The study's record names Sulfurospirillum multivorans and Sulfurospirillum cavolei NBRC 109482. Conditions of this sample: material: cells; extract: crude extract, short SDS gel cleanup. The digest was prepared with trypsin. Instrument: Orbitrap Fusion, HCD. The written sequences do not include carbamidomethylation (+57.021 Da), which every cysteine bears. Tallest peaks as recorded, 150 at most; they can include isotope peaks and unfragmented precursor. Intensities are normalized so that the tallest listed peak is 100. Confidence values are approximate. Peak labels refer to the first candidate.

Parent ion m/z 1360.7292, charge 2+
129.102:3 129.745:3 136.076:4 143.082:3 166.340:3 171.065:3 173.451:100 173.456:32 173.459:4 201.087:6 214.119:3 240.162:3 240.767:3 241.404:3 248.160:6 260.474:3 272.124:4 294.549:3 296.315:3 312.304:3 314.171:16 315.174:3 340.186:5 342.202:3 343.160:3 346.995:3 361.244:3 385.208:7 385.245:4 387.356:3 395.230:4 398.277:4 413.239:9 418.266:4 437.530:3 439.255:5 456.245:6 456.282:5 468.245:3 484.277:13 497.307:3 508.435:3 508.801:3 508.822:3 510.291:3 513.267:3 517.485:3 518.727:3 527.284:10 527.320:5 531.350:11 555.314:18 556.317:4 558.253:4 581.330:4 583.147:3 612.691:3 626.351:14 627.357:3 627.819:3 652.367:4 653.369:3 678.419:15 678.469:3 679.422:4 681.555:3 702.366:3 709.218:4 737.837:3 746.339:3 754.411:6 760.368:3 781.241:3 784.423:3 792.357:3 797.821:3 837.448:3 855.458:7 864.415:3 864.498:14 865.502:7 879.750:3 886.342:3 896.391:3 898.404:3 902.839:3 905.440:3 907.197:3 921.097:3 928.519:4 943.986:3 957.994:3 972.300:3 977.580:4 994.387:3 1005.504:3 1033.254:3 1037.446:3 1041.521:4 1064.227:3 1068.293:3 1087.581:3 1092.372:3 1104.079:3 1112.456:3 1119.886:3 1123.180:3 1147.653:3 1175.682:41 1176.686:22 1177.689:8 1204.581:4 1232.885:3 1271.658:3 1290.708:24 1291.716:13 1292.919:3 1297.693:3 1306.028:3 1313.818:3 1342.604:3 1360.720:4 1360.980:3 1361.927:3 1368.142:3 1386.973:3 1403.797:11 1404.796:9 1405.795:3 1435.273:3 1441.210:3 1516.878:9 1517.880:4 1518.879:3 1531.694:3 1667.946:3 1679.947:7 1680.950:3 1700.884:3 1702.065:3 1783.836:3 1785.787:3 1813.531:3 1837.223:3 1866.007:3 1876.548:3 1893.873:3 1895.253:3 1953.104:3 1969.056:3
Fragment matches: {"248.160": "y2 +TK", "361.244": "y3 +L", "531.350": "y5 +GL", "678.419": "y6 +F", "864.498": "y7 +W", "977.580": "y8 +L", "1175.682": "y10 +PT", "1290.708": "y11 +D", "1403.797": "y12 +I", "1516.878": "y13 +L", "1679.947": "y14 +Y", "1866.007": "y16 +GE", "201.087": "b2 +AE", "314.171": "b3 +L", "413.239": "b4 +V", "484.277": "b5 +A", "555.314": "b6 +A", "626.351": "b7 +A", "754.411": "b8 +Q", "855.458": "b9 +T", "1041.521": "b11 +GE", "1204.581": "b12 +Y", "129.102": "y1-H2O", "395.230": "b4-H2O", "837.448": "b9-H2O", "385.245": "a4", "456.282": "a5", "527.320": "a6", "143.082": "int(AA)", "214.119": "int(AAA)", "342.202": "int(ELV)", "439.255": "int(LIDP)", "136.076": "Y immonium", "315.174": "b3 M+1", "556.317": "b6 M+1", "627.357": "b7 M+1", "679.422": "y6 M+1", "865.502": "y7 M+1", "1176.686": "y10 M+1", "1177.689": "y10 M+2", "1291.716": "y11 M+1", "1404.796": "y12 M+1", "1405.795": "y12 M+2", "1517.880": "y13 M+1", "1518.879": "y13 M+2", "1680.950": "y14 M+1"}
Proposed peptides:
#1 AELVAAAQTGEYLIDPTLWFGLLTK, probability 98%
Mods: none
Intensity explained: 45%
Backbone bonds with an ion: 19 of 24
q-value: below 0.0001